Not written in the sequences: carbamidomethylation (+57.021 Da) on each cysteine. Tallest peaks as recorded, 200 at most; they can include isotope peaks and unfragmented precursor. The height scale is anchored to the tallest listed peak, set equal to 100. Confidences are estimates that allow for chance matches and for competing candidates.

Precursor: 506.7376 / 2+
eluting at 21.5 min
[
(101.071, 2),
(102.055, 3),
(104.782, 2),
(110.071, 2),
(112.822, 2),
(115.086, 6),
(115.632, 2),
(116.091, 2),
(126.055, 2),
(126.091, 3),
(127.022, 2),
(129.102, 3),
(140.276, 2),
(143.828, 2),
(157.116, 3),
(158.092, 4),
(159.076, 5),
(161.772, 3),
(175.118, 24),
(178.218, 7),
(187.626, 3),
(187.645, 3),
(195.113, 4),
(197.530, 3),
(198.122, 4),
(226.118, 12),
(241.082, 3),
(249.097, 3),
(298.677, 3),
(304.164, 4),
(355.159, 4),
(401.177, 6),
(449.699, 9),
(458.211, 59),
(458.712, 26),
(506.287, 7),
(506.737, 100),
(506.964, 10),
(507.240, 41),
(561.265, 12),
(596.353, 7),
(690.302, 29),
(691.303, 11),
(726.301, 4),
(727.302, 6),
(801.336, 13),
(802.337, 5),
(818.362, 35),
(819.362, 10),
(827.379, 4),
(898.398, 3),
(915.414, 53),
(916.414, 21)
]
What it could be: {"PPQEEQER": "confident"}
Calculated mass: 1011.4621 Da; Intensity explained: 83%; Bond coverage: 6 of 7; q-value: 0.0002; Observed mass: 1011.461 Da; Order taken from the database: E5-Q6
Labelled peaks: 101.071 -> imm. Q | 102.055 -> imm. E | 158.092 -> y1-NH3+ | 175.118 -> y1+ | 195.113 -> b2+ | 198.122 -> int PQ-CO | 226.118 -> int PQ | 304.164 -> y2+ | 355.159 -> int PQE | 401.177 -> y6-NH3++ | 449.699 -> y7-NH3++ | 458.211 -> y7++ | 458.712 -> y7++ isotope | 506.737 -> prec++ | 507.240 -> prec++ isotope | 561.265 -> y4+ | 690.302 -> y5+ | 691.303 -> y5+ isotope | 801.336 -> y6-NH3+ | 802.337 -> y6-NH3+ isotope | 818.362 -> y6+ | 819.362 -> y6+ isotope | 898.398 -> y7-NH3+ | 915.414 -> y7+ | 916.414 -> y7+ isotope

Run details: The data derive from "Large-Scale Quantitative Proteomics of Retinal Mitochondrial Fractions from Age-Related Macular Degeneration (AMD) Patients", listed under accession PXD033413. The sample analysed here came from Homo sapiens. The sample: material: retinal pigment epithelium, organelle-enriched fraction; clinical group: early AMD (Minnesota Grading System stage 2). Digest: trypsin. The mass spectrometer was Orbitrap Fusion Lumos.